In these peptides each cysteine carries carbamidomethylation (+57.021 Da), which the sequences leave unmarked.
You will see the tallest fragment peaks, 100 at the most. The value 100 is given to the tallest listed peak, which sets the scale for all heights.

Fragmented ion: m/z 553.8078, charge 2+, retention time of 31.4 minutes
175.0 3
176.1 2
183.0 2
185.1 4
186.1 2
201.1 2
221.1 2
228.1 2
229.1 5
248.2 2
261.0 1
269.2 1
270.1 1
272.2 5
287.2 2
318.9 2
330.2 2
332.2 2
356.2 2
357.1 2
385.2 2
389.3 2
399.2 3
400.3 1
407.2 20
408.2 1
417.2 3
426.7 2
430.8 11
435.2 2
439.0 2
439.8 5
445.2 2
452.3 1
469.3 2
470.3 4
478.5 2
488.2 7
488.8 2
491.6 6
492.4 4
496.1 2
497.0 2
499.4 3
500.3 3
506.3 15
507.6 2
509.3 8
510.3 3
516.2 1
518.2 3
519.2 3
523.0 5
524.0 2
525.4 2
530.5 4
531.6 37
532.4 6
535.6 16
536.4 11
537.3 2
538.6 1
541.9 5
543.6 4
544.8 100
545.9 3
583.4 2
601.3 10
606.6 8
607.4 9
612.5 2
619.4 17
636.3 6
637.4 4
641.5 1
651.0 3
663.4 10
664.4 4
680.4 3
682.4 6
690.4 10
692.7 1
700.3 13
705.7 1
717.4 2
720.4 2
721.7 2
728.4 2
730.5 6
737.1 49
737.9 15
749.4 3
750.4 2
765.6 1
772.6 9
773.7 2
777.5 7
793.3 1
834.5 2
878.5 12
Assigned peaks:
544.8 precursor-H2O++
407.2 y3
619.4 y5
506.3 y4
700.3 b7
878.5 y8
430.8 y8-H2O++
690.4 y6
601.3 b6
488.2 b5
777.5 y7
682.4 b7-H2O
229.1 b2
439.8 y8++
470.3 b5-H2O
399.2 b4-H2O
417.2 b4
330.2 b3
408.2 y3 isotope
Rank 1: LDTSAIVPYK, probability 0.99
PTMs: none
Chemical formula: C51H83N11O16
Intensity explained: 42%
Cleavages seen: 6 of 9
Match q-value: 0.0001
From protein: Uncharacterized protein (Tb08.5H5.480, Q57UJ2)
Location: 473-482
Order not fixed by the main ion series: L1-D2, P8-K10

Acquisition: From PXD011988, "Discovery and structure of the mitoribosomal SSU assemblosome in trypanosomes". Source species: Trypanosoma brucei brucei TREU927. Conditions of this sample: strain: TREU927; material: affinity-purified mitoribosomal small subunit assembly intermediate. The peptides result from digestion with trypsin. Acquisition instrument: LTQ Orbitrap Elite. MS2 resolution: low (0.5 m/z tolerance).